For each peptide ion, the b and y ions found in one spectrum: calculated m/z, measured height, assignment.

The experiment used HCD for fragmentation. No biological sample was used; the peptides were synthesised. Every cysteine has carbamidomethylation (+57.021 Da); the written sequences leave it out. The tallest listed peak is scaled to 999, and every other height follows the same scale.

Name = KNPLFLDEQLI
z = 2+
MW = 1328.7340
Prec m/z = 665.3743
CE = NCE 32
# mz	I	Ion
132.102	310	y1
243.145	130	b2
245.186	410	y2
414.734	70	b7^2
453.282	300	b4
479.256	70	b8^2
600.350	370	b5
713.434	340	b6
828.461	470	b7
957.504	390	b8
1085.563	999	b9
1198.647	90	b10

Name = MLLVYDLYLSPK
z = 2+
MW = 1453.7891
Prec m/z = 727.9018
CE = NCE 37
# mz	I	Ion
147.113	170	y1
244.166	410	y2
245.132	999	b2
331.198	430	y3
358.216	350	b3
444.282	110	y4
607.345	120	y5
720.429	140	y6
835.456	120	y7
998.519	310	y8
1097.588	150	y9
1210.672	90	y10
1211.638	60	b10

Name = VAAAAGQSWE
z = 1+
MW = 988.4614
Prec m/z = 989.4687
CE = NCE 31
# mz	I	Ion
148.060	60	y1
171.113	230	b2
242.150	609	b3
313.187	999	b4
334.140	709	y2
384.224	619	b5
421.172	390	y3
441.246	330	b6
549.230	200	y4
569.304	430	b7
606.252	140	y5
656.336	340	b8
677.289	150	y6
748.326	90	y7
819.363	70	y8

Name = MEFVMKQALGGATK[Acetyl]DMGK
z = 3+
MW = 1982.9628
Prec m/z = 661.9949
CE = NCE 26
# mz	I	Ion
147.113	150	y1
261.090	669	b2
335.175	80	y3
361.181	70	y6^2
408.159	230	b3
450.202	60	y4
453.721	60	y9^2
507.227	50	b4
510.263	70	y10^2
620.307	90	y5
673.858	250	y13^2
721.355	340	y6
739.379	360	y14^2
788.913	280	y15^2
792.392	180	y7
849.413	330	y8
862.447	819	y16^2
906.435	999	y9
926.968	210	y17^2
965.458	300	b8